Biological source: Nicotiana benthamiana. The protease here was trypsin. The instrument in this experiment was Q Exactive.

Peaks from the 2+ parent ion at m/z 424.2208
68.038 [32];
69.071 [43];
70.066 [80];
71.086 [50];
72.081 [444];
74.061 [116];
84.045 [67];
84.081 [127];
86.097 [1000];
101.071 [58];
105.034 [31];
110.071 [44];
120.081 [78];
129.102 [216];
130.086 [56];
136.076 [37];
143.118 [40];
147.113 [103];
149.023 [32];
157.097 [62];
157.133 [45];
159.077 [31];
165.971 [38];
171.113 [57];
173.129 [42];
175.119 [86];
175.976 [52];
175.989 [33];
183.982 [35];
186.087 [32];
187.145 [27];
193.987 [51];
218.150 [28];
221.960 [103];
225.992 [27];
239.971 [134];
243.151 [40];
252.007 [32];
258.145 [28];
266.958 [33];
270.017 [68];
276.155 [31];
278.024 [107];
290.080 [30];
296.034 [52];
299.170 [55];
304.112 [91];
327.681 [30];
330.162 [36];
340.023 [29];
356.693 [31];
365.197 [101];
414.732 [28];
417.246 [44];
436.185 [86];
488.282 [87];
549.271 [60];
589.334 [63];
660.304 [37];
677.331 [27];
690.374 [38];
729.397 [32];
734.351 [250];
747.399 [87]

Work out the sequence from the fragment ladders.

The precursor appears at m/z 424.2208 with charge 2+; its neutral mass is 846.427 Da.

From a start of water plus a proton (19.018), the y ions read from the C-terminal end:
y1 147.113: +128.095 = K
y2 276.155: +129.042 = E
y3 436.185: +160.030 = C(+57.02)
y4 549.271: +113.086 = L/I
y5 677.331: +128.060 = Q
y6 734.351: +57.020 = G
Difference between MH+ and the last y ion: 113.08 = L/I

The b-ion series, read from the N-terminus, with a start of 1.007 (one proton):
b2 171.113: +170.106 = a mass that would fit A + V, or G + L/I
b3 299.170: +128.057 = Q

IGQLC[+57.0215]EK matches; calculated mass 846.427 Da. The steps do not tell L from I, so the letters chosen there are not shown by the ladders.

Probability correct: 98%
Marked peaks:
ion	m/z
y(1)	147.11
y(2)	276.16
y(3)	436.19
y(4)	549.27
y(5)	677.33
y(6)	734.35
b(2)	171.11
b(3)	299.17
y(1)-H2O	129.10
y(1)-NH3	130.09
y(2)-H2O	258.15
y(5)-NH3	660.30
y(5)-H2O 2+	330.16
a(2)	143.12
imm E-H2O	84.05
imm K-NH3	84.08
imm L/I	86.10
imm Q	101.07
Apparently also in the isolation window: VGTTAIER [z=2] - b(2) 157.10, y(1) 175.12, y(3) 417.25, y(4) 488.28, y(5) 589.33, y(6) 690.37, y(7) 747.40